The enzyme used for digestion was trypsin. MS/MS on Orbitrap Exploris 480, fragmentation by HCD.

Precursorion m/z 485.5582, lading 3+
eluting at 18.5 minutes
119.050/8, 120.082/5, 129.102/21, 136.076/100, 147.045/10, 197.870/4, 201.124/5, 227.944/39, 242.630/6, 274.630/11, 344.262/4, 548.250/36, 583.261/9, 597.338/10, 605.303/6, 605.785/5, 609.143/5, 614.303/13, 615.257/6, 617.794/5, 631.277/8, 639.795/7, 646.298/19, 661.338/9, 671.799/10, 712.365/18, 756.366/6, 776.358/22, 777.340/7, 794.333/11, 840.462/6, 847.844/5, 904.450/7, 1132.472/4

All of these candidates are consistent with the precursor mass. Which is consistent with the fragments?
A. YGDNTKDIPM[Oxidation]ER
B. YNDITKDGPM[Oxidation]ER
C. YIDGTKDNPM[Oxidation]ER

Answer: A

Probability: 99%
Marked peaks: {"immonium Y": 136.076, "y4-CH4SO++": 242.630, "y4++": 274.630, "y4": 548.250, "y5-CH4SO": 597.338, "y11-CH4SO++": 614.303, "y10++": 617.794, "y11++": 646.298, "y5": 661.338, "y6-CH4SO": 712.365, "y6": 776.358, "b7": 794.333, "y7-CH4SO": 840.462, "y7": 904.450}